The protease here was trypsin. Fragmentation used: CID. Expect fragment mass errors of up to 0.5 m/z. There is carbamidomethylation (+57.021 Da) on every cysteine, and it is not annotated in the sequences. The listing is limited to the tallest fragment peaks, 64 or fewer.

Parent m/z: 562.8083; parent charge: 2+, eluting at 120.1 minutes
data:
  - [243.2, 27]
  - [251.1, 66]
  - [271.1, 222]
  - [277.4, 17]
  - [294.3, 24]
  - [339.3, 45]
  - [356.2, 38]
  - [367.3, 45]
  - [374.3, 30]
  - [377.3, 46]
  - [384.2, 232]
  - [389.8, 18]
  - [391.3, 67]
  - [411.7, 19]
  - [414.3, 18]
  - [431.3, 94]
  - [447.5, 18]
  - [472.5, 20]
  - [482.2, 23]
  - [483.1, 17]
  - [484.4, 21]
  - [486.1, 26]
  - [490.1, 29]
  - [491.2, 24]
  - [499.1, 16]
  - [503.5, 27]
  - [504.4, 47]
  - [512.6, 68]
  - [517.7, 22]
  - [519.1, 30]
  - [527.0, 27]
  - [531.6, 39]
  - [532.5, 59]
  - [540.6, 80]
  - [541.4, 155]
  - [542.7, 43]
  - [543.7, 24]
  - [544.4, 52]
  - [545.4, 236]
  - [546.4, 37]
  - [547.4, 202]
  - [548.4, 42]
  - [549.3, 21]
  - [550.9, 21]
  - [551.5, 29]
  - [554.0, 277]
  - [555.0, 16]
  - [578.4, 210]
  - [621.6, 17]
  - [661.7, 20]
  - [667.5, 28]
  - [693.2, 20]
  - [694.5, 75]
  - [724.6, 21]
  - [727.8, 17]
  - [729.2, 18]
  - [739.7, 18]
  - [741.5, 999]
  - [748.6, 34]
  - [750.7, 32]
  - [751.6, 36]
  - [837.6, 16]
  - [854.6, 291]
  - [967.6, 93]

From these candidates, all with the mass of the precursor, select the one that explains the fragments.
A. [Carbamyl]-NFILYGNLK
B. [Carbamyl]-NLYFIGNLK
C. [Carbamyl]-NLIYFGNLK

The answer is C.

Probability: 0.90
Explained peaks:
| m/z | ion |
|---|---|
| 374.3 | y(3) |
| 431.3 | y(4) |
| 578.4 | y(5) |
| 741.5 | y(6) |
| 854.6 | y(7) |
| 967.6 | y(8) |
| 484.4 | y(8)²⁺ |
| 271.1 | b(2) |
| 384.2 | b(3) |
| 547.4 | b(4) |
| 694.5 | b(5) |
| 751.6 | b(6) |
| 367.3 | b(3)-NH3 |
| 554.0 | precursor-H2O²⁺ |
| 548.4 | b(4) 13C |